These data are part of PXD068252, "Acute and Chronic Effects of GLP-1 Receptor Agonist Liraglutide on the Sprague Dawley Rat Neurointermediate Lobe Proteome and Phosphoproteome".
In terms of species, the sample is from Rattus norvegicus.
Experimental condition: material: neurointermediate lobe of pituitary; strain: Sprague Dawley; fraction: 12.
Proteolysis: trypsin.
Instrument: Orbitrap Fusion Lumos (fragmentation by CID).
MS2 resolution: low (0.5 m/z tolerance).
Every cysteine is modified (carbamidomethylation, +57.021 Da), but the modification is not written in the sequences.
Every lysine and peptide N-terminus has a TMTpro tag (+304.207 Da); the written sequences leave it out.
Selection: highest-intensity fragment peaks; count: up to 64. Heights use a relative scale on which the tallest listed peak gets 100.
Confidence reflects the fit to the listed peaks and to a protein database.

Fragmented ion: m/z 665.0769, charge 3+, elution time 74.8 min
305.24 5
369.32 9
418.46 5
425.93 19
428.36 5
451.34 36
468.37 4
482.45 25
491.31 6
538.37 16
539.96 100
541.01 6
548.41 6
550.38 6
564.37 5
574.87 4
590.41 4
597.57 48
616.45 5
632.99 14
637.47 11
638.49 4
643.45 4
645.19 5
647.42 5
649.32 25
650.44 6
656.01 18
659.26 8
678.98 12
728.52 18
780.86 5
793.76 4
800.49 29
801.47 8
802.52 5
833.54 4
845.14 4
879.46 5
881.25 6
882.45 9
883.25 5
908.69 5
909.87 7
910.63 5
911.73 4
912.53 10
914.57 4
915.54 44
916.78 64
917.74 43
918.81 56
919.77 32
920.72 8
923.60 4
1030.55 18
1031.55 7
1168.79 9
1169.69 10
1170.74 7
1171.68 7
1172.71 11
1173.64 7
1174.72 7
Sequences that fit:
#1 KLIN[Deamidated]DYVSK [99%]
Formula: C73[13C]21H156N14[15N]6O25 | Theoretical neutral mass: 1992.2077 Da | Precursor error: +0.6 ppm | Cleavages seen: 8 of 8 | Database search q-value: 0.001 | Precursor neutral mass: 1992.209 Da | Order not fixed by the main ion series: none
Ions assigned:
- 539.96: b4 2+
- 597.57: b5 2+
- 915.54: y5
- 451.34: y1
- 800.49: y4
- 482.45: b3 2+
- 425.93: b2 2+
- 1030.55: y6
- 728.52: b7 2+
- 538.37: y2
- 678.98: b6 2+
- 637.47: y3
- 369.32: b1 2+
- 659.26: precursor-H2O 3+
- 801.47: y4 isotope
- 1031.55: y6 isotope
- 638.49: y3 isotope
- 833.54: b2-NH3